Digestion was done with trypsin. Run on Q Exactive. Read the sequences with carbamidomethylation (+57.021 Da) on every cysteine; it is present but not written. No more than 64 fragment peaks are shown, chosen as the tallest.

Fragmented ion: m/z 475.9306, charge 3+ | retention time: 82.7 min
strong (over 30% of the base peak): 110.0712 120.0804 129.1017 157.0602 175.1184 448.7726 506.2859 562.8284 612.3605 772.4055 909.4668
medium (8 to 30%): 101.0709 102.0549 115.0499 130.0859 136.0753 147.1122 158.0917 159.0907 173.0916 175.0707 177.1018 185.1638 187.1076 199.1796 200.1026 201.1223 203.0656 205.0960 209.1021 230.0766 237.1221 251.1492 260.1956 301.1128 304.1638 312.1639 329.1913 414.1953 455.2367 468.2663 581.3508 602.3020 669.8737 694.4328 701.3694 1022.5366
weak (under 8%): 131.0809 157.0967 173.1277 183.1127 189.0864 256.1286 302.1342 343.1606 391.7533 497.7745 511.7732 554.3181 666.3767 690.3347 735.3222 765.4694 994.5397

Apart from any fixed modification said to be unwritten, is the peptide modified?
None to report.

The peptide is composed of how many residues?
It has 13 residues.

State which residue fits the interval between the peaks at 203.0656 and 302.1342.
The spacing comes out at 99.0686. That corresponds to valine (V), residue mass 99.0684.

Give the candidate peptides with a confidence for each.
SDVLDNALLRPGR - 99%

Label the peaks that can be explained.
158.0917 = y1-NH3 | 175.0707 = a2 | 175.1184 = y1 | 203.0656 = b2 | 230.0766 = int. DN | 301.1128 = int. DNA | 302.1342 = b3 | 312.1639 = y3-NH3 | 329.1913 = y3 | 343.1606 = int. LDN | 391.7533 = y7++ | 414.1953 = int. LDNA | 448.7726 = y8++ | 468.2663 = y4-NH3 | 497.7745 = y9-NH3++ | 506.2859 = y9++ | 554.3181 = y10-NH3++ | 562.8284 = y10++ | 581.3508 = y5-NH3 | 612.3605 = y11++ | 669.8737 = y12++ | 694.4328 = y6-NH3 | 765.4694 = y7-NH3 | 994.5397 = y9-NH3